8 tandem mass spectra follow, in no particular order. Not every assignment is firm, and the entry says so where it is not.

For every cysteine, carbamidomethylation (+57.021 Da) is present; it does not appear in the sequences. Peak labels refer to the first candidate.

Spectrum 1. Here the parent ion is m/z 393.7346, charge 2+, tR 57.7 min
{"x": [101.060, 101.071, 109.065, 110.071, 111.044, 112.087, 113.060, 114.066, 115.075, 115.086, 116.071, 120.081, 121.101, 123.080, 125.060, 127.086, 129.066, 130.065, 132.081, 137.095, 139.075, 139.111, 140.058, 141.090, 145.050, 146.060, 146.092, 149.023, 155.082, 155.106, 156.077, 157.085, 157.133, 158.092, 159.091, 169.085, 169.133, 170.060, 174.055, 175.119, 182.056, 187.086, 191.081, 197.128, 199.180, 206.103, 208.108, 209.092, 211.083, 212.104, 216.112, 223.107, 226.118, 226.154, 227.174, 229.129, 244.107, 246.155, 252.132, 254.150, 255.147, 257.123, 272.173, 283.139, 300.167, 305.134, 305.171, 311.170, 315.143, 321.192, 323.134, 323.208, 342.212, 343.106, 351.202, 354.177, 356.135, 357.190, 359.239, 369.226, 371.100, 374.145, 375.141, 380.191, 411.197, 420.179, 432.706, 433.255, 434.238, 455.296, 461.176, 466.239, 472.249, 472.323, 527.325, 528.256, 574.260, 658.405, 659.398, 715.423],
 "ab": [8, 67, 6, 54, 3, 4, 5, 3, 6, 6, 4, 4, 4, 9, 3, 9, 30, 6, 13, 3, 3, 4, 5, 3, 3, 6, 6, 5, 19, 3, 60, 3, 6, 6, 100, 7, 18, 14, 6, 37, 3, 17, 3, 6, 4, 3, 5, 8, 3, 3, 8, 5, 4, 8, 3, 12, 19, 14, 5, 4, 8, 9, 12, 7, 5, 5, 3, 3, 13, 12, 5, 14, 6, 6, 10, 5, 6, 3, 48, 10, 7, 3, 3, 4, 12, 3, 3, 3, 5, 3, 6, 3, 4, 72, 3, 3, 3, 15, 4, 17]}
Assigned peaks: y1 at 175.119, y2 at 246.155, y3 at 359.239, y4 at 472.323, y5 at 658.405, y6 at 715.423, b2 at 129.066, b3 at 315.143, y1-NH3 at 158.092, y2-NH3 at 229.129, y3-NH3 at 342.212, y4-NH3 at 455.296, y5-NH3^2 at 321.192, a2 at 101.071, LL-CO internal at 199.180, GW-CO internal at 216.112, LL internal at 227.174, GW internal at 244.107, GWL internal at 357.190, R-NH3 immonium at 112.087, W immonium at 159.091
Leading candidate: AGWLLAR, secure
Elemental formula: C37H59N11O8 | Error: -0.2 ppm | Share of listed intensity explained: 46% | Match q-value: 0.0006 | Precursor neutral mass: 785.455 Da | Order taken from the database: none

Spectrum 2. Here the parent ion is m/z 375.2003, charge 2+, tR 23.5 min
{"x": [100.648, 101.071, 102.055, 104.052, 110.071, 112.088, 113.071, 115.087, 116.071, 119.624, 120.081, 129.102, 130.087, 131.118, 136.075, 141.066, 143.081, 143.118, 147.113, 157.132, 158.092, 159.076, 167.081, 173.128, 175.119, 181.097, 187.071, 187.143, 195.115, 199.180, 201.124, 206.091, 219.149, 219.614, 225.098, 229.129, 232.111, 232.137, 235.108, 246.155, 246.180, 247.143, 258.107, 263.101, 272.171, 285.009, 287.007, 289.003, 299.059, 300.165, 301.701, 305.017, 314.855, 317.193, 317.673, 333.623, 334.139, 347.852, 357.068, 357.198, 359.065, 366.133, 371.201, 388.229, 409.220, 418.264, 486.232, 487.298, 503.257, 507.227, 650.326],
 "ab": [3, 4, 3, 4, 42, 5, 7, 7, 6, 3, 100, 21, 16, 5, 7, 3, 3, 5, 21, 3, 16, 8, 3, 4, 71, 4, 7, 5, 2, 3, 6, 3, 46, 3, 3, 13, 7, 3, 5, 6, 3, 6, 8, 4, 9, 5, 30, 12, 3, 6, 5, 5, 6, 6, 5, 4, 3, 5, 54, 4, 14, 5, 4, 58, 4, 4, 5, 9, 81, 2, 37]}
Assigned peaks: y1 at 175.119, y2 at 246.155, y3 at 317.193, y4 at 388.229, y5 at 503.257, y6 at 650.326, b2 at 247.143, y1-NH3 at 158.092, y3-NH3 at 300.165, y4-NH3 at 371.201, b5-H2O at 486.232, a2 at 219.149, AA-CO internal at 115.087, AA internal at 143.081, DA-CO internal at 159.076, DA internal at 187.071, FD-CO internal at 235.108, DAA internal at 258.107, FD internal at 263.101, FDA internal at 334.139, R-NH3 immonium at 112.088, F immonium at 120.081
Leading candidate: VFDAAAR, secure
Elemental formula: C33H52N10O10 | Error: -1.0 ppm | Share of listed intensity explained: 55% | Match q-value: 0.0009 | Precursor neutral mass: 748.386 Da | Order taken from the database: none

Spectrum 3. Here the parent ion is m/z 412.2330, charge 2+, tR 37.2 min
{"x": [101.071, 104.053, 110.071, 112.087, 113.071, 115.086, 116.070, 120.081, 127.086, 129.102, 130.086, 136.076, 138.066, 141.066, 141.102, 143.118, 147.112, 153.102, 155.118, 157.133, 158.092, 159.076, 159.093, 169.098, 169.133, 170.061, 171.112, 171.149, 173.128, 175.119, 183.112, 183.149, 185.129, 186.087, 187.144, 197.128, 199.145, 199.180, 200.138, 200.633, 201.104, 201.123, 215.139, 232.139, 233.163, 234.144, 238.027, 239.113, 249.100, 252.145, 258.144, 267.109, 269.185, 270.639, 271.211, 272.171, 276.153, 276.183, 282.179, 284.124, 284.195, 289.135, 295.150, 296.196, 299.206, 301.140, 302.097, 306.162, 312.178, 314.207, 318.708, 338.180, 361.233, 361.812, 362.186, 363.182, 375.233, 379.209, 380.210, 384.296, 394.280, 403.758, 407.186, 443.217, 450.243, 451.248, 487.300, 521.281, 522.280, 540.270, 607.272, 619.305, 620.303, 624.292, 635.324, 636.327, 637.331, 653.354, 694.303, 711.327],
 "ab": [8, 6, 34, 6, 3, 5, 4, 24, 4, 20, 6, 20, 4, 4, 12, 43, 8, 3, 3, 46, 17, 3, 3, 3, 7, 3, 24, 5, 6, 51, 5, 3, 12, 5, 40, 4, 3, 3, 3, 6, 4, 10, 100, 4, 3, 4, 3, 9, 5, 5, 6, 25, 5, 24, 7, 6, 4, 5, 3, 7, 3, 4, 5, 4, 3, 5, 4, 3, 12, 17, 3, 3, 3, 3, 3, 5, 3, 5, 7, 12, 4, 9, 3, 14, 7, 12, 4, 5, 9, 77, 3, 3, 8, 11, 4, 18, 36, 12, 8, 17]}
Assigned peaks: y1 at 175.119, y2 at 312.178, y3 at 443.217, y4 at 540.270, y4^2 at 270.639, y5 at 653.354, b2 at 171.112, b3 at 284.195, y1-NH3 at 158.092, y2-NH3 at 295.150, y5-NH3 at 636.327, b2-H2O at 153.102, a2 at 143.118, M immonium at 104.053, H immonium at 110.071, R-NH3 immonium at 112.087
Leading candidate: GLLPMHR, probable
Elemental formula: C36H62N12O8S | Error: -2.4 ppm | Share of listed intensity explained: 32% | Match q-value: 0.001 | Precursor neutral mass: 822.451 Da | Order taken from the database: G1-L2

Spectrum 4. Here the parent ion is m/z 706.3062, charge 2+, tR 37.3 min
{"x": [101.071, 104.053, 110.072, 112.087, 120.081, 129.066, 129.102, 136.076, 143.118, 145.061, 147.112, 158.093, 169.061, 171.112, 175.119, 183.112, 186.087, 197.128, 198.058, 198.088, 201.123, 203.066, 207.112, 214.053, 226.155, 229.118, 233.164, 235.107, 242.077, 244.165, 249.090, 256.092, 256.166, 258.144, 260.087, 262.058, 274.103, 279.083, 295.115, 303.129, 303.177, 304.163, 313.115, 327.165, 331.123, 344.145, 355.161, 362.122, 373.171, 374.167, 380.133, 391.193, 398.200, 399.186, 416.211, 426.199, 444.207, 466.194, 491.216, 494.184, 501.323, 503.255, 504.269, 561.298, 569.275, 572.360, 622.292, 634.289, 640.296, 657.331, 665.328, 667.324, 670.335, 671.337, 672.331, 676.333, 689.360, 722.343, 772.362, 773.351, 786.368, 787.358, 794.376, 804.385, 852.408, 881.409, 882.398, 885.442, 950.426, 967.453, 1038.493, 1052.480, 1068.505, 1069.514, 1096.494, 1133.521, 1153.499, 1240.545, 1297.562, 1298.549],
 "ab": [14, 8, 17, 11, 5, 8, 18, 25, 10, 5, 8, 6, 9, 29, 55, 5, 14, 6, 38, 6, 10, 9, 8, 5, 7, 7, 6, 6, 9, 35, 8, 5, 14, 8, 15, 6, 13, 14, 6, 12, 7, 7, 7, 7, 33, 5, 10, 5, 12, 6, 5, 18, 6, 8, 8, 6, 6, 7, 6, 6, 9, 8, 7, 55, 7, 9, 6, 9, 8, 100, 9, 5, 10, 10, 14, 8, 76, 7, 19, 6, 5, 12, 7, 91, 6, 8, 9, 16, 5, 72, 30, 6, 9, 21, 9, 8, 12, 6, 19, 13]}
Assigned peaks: y1 at 175.119, y2 at 304.163, y6 at 657.331, y7 at 772.362, y8 at 885.442, y10 at 1133.521, b2 at 279.083, b3 at 380.133, y1-NH3 at 158.093, y6-NH3 at 640.296, b3-H2O at 362.122, M immonium at 104.053, R-NH3 immonium at 112.087
Leading candidate: MM(ox)TM(ox)LDPANAER, favoured; alternatively M(ox)MTM(ox)LDPANAER, outside chance
Too few site-determining ions to place the modification firmly.
Precursor neutral mass: 1410.598 Da

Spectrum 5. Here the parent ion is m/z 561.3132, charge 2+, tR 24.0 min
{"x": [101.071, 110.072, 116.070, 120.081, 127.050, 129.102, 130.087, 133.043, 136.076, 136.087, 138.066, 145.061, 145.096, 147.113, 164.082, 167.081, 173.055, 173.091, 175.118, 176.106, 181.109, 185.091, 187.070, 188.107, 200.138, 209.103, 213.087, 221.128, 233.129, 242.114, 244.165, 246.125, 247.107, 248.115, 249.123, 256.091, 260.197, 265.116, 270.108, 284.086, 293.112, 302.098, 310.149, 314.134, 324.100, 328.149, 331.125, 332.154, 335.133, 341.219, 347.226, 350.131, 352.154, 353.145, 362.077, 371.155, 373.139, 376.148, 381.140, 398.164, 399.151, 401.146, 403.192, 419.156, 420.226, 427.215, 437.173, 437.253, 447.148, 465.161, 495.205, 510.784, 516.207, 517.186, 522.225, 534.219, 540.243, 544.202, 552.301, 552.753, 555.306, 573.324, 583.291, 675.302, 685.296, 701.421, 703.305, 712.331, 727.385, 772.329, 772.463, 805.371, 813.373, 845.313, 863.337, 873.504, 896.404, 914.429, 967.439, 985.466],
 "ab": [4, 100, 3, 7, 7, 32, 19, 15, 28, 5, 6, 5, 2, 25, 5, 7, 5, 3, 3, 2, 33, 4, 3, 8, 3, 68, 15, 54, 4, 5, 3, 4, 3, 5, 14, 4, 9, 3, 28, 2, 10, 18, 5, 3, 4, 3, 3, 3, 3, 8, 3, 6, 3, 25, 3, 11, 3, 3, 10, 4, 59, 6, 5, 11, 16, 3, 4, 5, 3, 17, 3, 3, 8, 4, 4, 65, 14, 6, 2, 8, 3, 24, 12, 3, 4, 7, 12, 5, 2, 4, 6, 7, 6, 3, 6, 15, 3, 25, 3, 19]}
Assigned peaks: y1 at 147.113, y3 at 347.226, y5 at 573.324, y6 at 701.421, y7 at 772.463, y8 at 873.504, y8^2 at 437.253, y9^2 at 510.784, b2 at 249.123, y1-H2O at 129.102, y1-NH3 at 130.087, y5-H2O at 555.306, b3-H2O at 332.154, b4-H2O at 403.192, a2 at 221.128, precursor-H2O^2 at 552.301, F immonium at 120.081
Leading candidate: TFTAKPETVK, secure
Elemental formula: C51H84N12O16 | Error: -0.9 ppm | Share of listed intensity explained: 21% | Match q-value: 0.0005 | Precursor neutral mass: 1120.612 Da | Order taken from the database: P6-E7, T8-V9

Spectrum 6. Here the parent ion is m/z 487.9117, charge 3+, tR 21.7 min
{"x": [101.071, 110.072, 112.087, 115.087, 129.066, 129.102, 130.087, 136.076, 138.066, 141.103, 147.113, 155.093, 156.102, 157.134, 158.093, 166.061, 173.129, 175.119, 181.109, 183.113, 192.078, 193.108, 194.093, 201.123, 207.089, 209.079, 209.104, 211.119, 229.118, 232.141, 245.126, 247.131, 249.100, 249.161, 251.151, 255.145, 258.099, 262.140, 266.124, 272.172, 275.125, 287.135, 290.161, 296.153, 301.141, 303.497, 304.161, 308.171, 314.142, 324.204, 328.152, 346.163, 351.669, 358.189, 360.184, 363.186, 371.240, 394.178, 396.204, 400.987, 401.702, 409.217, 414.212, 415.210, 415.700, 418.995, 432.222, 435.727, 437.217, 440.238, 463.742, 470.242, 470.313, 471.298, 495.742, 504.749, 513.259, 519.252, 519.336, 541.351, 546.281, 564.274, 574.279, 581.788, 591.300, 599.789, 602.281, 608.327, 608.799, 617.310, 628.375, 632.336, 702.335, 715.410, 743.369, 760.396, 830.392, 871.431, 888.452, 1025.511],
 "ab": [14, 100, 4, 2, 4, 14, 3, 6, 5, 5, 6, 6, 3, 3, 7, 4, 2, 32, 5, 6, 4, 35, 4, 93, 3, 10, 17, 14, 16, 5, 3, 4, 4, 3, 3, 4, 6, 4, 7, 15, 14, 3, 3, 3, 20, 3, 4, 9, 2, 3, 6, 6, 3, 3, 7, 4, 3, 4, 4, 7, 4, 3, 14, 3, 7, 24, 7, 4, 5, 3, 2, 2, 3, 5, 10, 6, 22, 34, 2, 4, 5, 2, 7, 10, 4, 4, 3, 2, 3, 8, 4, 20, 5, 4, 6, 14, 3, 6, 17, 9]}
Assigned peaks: y1 at 175.119, y2 at 304.161, y3 at 432.222, y4 at 519.252, y5 at 632.336, y6 at 760.396, y7 at 888.452, y8 at 1025.511, y8^2 at 513.259, y9^2 at 581.788, y10^2 at 617.310, b2 at 229.118, b4 at 437.217, b5 at 574.279, b6 at 702.335, b6^2 at 351.669, b7 at 830.392, b7^2 at 415.700, y1-NH3 at 158.093, y2-NH3 at 287.135, y3-H2O at 414.212, y6-NH3 at 743.369, y7-NH3 at 871.431, y7-H2O^2 at 435.727, y8-NH3^2 at 504.749, y10-NH3^2 at 608.799, a2 at 201.123, a4 at 409.217, a5 at 546.281, AH-CO internal at 181.109, AH internal at 209.104, HH-CO internal at 247.131, HQ internal at 266.124, HH internal at 275.125, AHH internal at 346.163, Q immonium at 101.071, H immonium at 110.072, R-NH3 immonium at 112.087
Leading candidate: DLAHHQQLSQER, secure
Elemental formula: C60H96N22O21 | Error: +0.8 ppm | Share of listed intensity explained: 61% | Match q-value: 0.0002 | Precursor neutral mass: 1460.713 Da | Order taken from the database: D1-L2

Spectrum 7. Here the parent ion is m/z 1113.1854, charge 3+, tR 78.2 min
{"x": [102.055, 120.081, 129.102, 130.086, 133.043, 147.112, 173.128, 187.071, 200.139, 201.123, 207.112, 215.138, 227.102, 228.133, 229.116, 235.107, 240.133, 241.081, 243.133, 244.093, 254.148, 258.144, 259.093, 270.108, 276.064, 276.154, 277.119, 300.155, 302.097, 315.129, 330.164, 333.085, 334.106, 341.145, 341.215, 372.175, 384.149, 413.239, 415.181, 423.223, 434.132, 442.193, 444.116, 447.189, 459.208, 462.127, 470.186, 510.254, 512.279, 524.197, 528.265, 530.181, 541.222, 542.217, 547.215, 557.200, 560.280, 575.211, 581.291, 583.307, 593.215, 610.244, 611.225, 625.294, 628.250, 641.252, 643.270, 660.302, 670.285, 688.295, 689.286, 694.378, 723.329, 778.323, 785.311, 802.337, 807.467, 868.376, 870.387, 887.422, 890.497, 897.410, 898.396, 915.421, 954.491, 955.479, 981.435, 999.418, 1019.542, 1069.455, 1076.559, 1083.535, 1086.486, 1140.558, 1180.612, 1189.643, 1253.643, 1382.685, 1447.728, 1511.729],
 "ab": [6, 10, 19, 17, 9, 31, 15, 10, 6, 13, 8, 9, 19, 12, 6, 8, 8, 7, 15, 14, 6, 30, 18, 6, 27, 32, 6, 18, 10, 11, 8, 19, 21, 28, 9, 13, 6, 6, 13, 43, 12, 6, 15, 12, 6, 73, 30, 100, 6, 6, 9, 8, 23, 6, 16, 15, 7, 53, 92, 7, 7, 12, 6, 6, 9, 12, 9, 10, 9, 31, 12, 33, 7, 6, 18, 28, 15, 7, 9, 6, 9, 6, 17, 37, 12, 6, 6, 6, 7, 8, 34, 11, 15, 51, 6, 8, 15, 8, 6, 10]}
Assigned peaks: y1 at 147.112, y2 at 276.154, y3 at 423.223, y4 at 510.254, y5 at 581.291, y6 at 694.378, y8 at 954.491, y9 at 1083.535, y10 at 1140.558, y11 at 1253.643, y12 at 1382.685, y13 at 1511.729, b2 at 276.064, b3 at 333.085, b4 at 462.127, b5 at 575.211, b6 at 688.295, b7 at 802.337, b8 at 915.421, b10 at 1086.486, y1-H2O at 129.102, y1-NH3 at 130.086, y2-H2O at 258.144, y8-CH4SO at 890.497, y9-CH4SO at 1019.542, y10-CH4SO at 1076.559, y11-CH4SO at 1189.643, y13-CH4SO at 1447.728, b4-H2O at 444.116, b5-H2O at 557.200, b6-H2O at 670.285, b7-NH3 at 785.311, b8-H2O at 897.410, b8-NH3 at 898.396, b10-NH3 at 1069.455, a1 at 133.043, a4 at 434.132, a5 at 547.215, a6 at 660.302, a8 at 887.422, SI-CO internal at 173.128, GE internal at 187.071, IN-CO internal at 200.139, SI internal at 201.123, SF-CO internal at 207.112, EI-CO internal at 215.138, PE internal at 227.102, IN internal at 228.133, SF internal at 235.107, EE-H2O internal at 241.081, EI internal at 243.133, EN internal at 244.093, EE internal at 259.093, FE internal at 277.119, GEI internal at 300.155, DGE internal at 302.097, NEA internal at 315.129, SIE internal at 330.164, GEM(ox) internal at 334.106, NPE internal at 341.145, IIN internal at 341.215, IEE internal at 372.175, GEII internal at 413.239, DGEI internal at 415.181, LGEM(ox) internal at 447.189, SIEE internal at 459.208, PENE internal at 470.186, PENEA internal at 541.222, E immonium at 102.055, F immonium at 120.081
Leading candidate: CDGEIINIGNPENEASIEELGEM(ox)LLASFEK, secure
Elemental formula: C141H225N35O54S2 | Error: -1.0 ppm | Share of listed intensity explained: 86% | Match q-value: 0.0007 | Precursor neutral mass: 3336.534 Da | Order taken from the database: C1-D2, G9-N10, P11-I17, M23-L24

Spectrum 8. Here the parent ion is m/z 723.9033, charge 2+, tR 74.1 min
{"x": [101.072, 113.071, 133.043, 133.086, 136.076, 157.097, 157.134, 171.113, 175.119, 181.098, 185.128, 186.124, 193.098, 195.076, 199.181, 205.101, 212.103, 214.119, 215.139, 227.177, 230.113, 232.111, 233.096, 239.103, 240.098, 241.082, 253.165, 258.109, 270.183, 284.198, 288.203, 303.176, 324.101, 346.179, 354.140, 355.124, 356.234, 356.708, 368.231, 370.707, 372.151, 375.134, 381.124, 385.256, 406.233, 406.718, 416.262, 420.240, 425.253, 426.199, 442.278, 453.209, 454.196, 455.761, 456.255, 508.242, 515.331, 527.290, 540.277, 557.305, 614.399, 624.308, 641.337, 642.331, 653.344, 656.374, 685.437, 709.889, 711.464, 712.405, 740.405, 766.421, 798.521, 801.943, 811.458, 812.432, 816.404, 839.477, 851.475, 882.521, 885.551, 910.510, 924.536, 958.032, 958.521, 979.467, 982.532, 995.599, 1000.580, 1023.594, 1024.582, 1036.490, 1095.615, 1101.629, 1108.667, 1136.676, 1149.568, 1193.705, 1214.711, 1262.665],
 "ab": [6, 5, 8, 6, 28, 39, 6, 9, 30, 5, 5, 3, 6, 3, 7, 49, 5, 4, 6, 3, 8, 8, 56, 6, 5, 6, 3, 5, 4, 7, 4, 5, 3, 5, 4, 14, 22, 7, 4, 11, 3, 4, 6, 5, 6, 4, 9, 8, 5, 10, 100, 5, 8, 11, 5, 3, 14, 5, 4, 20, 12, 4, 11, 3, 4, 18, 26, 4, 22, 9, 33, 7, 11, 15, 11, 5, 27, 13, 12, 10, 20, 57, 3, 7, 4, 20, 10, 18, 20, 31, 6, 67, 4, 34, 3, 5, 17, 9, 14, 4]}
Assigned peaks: y1 at 175.119, y2 at 303.176, y3 at 416.262, y4 at 515.331, y5 at 614.399, y6 at 685.437, y7 at 798.521, y8 at 885.551, y9 at 1000.580, y10 at 1101.629, y11 at 1214.711, b2 at 233.096, b3 at 346.179, a2 at 205.101, AVV internal at 270.183, LAV internal at 284.198, Q immonium at 101.072
Leading candidate: TMITDSLAVVLQR, secure
Elemental formula: C62H111N17O20S | Error: +0.6 ppm | Share of listed intensity explained: 25% | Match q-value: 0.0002 | Precursor neutral mass: 1445.792 Da | Order taken from the database: T1-M2

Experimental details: Digestion: trypsin. Instrument: Q Exactive HF (fragmentation by HCD).